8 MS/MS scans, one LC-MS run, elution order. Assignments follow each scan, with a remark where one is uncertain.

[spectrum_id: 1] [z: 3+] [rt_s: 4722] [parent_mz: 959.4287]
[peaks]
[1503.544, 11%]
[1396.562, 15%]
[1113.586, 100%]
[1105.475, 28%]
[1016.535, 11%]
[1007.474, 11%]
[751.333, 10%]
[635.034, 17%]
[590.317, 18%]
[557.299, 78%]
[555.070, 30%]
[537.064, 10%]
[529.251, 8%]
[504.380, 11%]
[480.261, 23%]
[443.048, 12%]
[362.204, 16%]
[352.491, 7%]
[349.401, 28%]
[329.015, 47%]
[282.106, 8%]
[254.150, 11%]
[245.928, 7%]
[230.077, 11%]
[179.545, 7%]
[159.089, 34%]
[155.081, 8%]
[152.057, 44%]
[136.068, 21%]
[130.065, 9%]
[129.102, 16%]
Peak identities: 590.317 y_6; 480.261 y_10²⁺; 1016.535 y_11; 1113.586 y_12; 557.299 y_12²⁺; 1105.475 b_10; 129.102 y_1-H2O; 155.081 PG internal; 159.089 imm. W
Proposed sequence: DASQHPDPAWYQT[+79.9663]WPGPGSKPSASTK
Certainty: unlikely, 35%
Could also be: DASQHPDPAWY[+79.9663]QTWPGPGSKPSASTK - unlikely, 15%; DAS[+79.9663]QHPDPAWYQTWPGPGSKPSASTK - unlikely, 5%

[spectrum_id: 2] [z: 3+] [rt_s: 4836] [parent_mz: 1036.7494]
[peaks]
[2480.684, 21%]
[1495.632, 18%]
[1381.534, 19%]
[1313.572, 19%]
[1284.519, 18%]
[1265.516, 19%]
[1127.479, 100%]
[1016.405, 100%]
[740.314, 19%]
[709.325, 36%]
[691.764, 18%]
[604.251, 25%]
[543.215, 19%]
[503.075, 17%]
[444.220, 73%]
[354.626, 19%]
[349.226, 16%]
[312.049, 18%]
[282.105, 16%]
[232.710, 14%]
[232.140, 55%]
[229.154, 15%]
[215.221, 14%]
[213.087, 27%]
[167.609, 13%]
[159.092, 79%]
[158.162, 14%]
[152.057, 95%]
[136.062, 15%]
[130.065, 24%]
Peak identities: 232.140 y_2; 444.220 y_4; 604.251 y_5; 1016.405 y_9; 709.325 b_7; 1127.479 b_11; 1313.572 b_12; 543.215 y_10-H3PO4²⁺; 1495.632 y_14-H3PO4; 213.087 PD internal; 159.092 imm. W
Proposed sequence: ENATGHVESMAWTTPDPTS[+79.9663]PDEAC[+57.0215]PDGR
Certainty: likely, 80%
Could also be: ENATGHVESMAWTT[+79.9663]PDPTSPDEAC[+57.0215]PDGR - unlikely, 5%

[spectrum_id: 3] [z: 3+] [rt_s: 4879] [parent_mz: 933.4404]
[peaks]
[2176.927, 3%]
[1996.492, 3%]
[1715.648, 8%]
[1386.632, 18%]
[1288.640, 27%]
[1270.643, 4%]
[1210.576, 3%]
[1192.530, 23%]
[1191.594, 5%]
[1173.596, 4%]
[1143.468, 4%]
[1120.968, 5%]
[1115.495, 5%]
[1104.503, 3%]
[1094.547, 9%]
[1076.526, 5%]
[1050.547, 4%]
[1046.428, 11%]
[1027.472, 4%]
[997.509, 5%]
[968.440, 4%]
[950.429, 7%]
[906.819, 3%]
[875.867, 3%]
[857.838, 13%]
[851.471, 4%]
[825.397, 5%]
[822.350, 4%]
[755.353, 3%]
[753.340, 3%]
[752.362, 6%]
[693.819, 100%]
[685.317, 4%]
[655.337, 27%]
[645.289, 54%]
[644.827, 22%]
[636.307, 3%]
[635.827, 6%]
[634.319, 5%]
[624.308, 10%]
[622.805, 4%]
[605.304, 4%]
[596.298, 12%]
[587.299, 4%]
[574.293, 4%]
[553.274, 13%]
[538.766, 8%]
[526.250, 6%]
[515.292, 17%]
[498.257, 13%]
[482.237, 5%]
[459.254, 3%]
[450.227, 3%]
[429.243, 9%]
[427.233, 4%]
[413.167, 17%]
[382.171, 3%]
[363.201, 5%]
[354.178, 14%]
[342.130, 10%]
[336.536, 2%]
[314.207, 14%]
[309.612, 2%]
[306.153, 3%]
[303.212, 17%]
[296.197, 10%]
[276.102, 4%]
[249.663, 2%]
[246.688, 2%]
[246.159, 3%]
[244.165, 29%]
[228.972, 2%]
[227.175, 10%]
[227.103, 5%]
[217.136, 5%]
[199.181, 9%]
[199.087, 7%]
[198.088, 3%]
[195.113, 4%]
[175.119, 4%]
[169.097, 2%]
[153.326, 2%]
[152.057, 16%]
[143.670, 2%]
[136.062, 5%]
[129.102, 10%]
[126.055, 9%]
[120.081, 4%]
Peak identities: 244.165 y_2; 429.243 y_4; 655.337 y_6; 822.350 y_7; 1192.530 y_11; 645.289 y_12²⁺; 1386.632 y_13; 693.819 y_13²⁺; 227.175 b_2; 314.207 b_3; 997.509 b_11; 129.102 y_1-H2O; 825.397 y_8-H3PO4; 1094.547 y_11-H3PO4; 1191.594 y_12-H3PO4; 596.298 y_12-H3PO4²⁺; 1288.640 y_13-H3PO4; 644.827 y_13-H3PO4²⁺; 296.197 b_3-H2O; 427.233 b_4-H2O; 1050.547 b_12-H2O; 199.181 a_2; 169.097 PA internal; 195.113 PP internal; 227.103 EP internal; 354.178 PGAQ internal; 363.201 PPPA internal; 482.237 PGAQGA internal
Proposed sequence: LLSMPGAQGAAAAGSEPPPATTS[+79.9663]PEGQPK
Certainty: likely, 80%
Could also be: LLSMPGAQGAAAAGSEPPPATT[+79.9663]SPEGQPK - unlikely, 5%

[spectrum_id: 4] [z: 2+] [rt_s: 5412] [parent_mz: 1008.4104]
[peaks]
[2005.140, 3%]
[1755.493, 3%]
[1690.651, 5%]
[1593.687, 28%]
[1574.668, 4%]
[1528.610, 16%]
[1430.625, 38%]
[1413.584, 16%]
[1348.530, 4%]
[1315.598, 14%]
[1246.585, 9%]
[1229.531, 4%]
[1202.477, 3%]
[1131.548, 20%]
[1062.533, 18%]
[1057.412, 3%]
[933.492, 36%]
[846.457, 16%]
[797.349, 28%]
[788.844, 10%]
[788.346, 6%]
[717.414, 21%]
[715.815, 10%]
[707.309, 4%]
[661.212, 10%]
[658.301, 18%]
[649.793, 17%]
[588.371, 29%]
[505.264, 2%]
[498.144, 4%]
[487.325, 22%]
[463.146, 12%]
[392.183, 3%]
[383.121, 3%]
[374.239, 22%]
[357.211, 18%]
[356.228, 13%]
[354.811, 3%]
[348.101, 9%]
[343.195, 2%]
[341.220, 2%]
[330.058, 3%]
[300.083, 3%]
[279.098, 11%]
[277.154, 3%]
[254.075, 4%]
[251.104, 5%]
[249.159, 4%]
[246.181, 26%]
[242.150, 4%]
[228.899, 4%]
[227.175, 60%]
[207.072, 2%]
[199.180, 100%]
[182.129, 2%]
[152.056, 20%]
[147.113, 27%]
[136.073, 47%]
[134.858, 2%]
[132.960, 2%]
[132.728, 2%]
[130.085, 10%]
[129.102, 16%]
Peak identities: 147.113 y_1; 246.181 y_2; 374.239 y_3; 487.325 y_4; 588.371 y_5; 717.414 y_6; 846.457 y_7; 933.492 y_8; 1062.533 y_9; 1229.531 y_10; 227.175 b_2; 505.264 b_4; 129.102 y_1-H2O; 130.085 y_1-NH3; 356.228 y_3-H2O; 357.211 y_3-NH3; 1131.548 y_10-H3PO4; 1246.585 y_11-H3PO4; 1413.584 y_12-H3PO4; 1528.610 y_13-H3PO4; 199.180 a_2; 242.150 LQ internal; 249.159 IY-CO internal; 251.104 YD-CO internal; 277.154 IY internal; 279.098 YD internal; 341.220 LQV internal; 343.195 TLQ internal; 392.183 IYD internal; 136.073 imm. Y
Proposed sequence: IIYDS[+79.9663]DS[+79.9663]ESEETLQVK
Certainty: confident, 99%
Could also be: n/a
Error: +0.1 ppm

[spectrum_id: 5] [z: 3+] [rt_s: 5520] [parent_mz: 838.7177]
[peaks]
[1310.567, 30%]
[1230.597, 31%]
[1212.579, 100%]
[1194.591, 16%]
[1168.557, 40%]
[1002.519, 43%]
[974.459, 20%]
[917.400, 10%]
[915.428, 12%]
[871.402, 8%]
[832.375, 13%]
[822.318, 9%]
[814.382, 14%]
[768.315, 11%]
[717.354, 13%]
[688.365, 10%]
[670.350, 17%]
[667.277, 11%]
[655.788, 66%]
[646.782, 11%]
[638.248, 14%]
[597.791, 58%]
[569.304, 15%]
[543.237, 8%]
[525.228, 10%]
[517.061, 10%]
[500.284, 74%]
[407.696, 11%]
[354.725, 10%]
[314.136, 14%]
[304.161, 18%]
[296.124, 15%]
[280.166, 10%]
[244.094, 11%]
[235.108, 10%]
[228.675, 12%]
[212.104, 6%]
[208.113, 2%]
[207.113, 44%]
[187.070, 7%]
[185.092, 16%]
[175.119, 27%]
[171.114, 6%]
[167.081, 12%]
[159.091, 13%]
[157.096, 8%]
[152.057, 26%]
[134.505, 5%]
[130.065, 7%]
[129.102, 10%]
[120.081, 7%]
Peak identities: 175.119 y_1; 304.161 y_2; 500.284 y_4; 667.277 y_5; 768.315 y_6; 1310.567 y_11; 655.788 y_11²⁺; 235.108 b_2; 638.248 b_6; 822.318 b_8; 569.304 y_5-H3PO4; 670.350 y_6-H3PO4; 1212.579 y_11-H3PO4; 646.782 y_11-H2O²⁺; 917.400 b_9-H2O; 207.113 a_2; 129.102 GV-CO internal; 157.096 GV internal; 167.081 SP-H2O internal; 171.114 IG internal; 185.092 SP internal; 296.124 PSE-H2O internal; 314.136 PSE internal; 543.237 PSETQ internal; 120.081 imm. F
Proposed sequence: SFNSDSPSIIGVPSETQTS[+79.9663]PVER
Certainty: probable, 90%
Could also be: n/a
Error: -0.4 ppm

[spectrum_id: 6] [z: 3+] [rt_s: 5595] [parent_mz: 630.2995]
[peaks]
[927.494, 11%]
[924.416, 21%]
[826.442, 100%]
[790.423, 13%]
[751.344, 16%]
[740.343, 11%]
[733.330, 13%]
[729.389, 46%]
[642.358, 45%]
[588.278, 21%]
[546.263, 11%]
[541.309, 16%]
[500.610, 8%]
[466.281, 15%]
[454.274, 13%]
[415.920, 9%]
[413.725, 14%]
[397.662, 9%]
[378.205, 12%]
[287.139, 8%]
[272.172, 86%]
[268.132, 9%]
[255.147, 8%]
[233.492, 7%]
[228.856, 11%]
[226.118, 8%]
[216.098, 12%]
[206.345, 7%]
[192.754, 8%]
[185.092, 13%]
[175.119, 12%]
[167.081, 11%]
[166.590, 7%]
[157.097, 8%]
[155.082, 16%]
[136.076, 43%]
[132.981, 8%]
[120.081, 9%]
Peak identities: 175.119 y_1; 272.172 y_2; 740.343 y_6; 924.416 y_8; 155.082 b_2; 226.118 b_3; 588.278 b_6; 751.344 b_7; 255.147 y_2-NH3; 454.274 y_4-H3PO4; 541.309 y_5-H3PO4; 642.358 y_6-H3PO4; 729.389 y_7-H3PO4; 826.442 y_8-H3PO4; 413.725 y_8-H3PO4²⁺; 927.494 y_9-H3PO4; 733.330 b_7-H2O; 157.097 PS-CO internal; 167.081 PS-H2O internal; 185.092 PS internal; 216.098 SQ internal; 378.205 YIT internal; 120.081 imm. F; 136.076 imm. Y
Proposed sequence: GPASQFYITPSTSLS[+79.9663]PR
Certainty: confident, 98%
Could also be: n/a
Error: -0.1 ppm

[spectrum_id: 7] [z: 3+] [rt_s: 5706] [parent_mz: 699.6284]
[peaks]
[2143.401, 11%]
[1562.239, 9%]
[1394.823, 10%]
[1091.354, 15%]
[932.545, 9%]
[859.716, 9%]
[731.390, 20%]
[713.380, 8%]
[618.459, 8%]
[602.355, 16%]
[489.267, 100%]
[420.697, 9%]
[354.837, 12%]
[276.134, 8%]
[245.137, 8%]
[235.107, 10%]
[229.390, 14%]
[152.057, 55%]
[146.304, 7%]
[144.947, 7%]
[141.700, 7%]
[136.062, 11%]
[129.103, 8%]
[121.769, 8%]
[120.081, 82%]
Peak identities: 489.267 y_5; 245.137 y_5²⁺; 602.355 y_6; 731.390 y_7; 1091.354 b_10; 129.103 y_1-H2O; 713.380 y_7-H2O; 235.107 FS internal; 276.134 FQ internal; 120.081 imm. F
Proposed sequence: SGSLDDS[+79.9663]FSDFQELPASSK
Certainty: unlikely, 20%
Could also be: SGS[+79.9663]LDDSFSDFQELPASSK - unlikely, 15%; S[+79.9663]GSLDDSFSDFQELPASSK - unlikely, 15%; SGSLDDSFS[+79.9663]DFQELPASSK - unlikely, 10%

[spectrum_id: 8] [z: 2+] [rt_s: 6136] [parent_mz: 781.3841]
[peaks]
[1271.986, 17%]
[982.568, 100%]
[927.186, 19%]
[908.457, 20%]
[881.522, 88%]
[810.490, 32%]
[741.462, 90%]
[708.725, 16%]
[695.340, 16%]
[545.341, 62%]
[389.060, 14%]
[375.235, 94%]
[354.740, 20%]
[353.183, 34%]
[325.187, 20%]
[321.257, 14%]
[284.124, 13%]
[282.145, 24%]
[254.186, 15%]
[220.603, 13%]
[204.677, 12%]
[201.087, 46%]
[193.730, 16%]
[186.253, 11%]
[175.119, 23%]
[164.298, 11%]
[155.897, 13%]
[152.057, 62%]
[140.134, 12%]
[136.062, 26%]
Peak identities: 175.119 y_1; 375.235 y_3; 545.341 y_5; 741.462 y_7; 908.457 y_8; 282.145 b_3; 353.183 b_4; 810.490 y_8-H3PO4; 881.522 y_9-H3PO4; 982.568 y_10-H3PO4; 325.187 a_4; 201.087 AE internal
Proposed sequence: [-17.0265]-QGLAETAS[+79.9663]PVAVSLR
Certainty: confident, 99%
Could also be: n/a
Error: -0.8 ppm

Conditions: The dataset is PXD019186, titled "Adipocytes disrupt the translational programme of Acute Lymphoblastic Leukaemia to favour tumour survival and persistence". The sample comes from Homo sapiens. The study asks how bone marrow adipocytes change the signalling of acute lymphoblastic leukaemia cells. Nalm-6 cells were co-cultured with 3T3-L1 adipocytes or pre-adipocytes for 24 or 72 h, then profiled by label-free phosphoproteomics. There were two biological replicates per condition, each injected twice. The proteins had been digested by trypsin. Note that the instrument was Q Exactive.